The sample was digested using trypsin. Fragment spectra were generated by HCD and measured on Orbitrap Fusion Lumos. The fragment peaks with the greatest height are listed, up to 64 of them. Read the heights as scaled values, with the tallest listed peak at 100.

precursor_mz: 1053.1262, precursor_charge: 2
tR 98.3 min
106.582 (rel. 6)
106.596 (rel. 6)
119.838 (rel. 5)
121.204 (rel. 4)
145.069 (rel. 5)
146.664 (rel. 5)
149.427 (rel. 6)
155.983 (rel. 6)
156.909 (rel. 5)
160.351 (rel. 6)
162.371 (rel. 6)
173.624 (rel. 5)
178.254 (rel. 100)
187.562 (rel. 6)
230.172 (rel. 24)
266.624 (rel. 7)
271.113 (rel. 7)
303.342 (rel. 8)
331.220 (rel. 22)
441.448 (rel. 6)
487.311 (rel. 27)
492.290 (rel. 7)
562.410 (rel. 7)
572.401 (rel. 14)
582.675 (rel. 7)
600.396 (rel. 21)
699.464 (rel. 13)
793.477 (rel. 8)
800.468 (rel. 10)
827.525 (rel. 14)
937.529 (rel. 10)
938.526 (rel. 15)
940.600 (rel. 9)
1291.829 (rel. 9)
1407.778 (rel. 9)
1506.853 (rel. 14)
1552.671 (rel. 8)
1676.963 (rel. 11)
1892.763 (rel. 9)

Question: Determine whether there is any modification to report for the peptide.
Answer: Yes, specifically a TMT 6/10/11-plex tag on the N-terminus.

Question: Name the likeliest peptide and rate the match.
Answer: (tmt)-TVGIVQIVEHPSLNTIR (very strong, 99%)

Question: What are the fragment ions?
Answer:
230.172	tag ion
331.220	b1
487.311	b3
572.401	a4
600.396	b4
699.464	b5
800.468	y7
827.525	b6
937.529	y8
940.600	b7

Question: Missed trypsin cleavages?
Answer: Missed cleavages: none.

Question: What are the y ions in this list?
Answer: y7 and y8.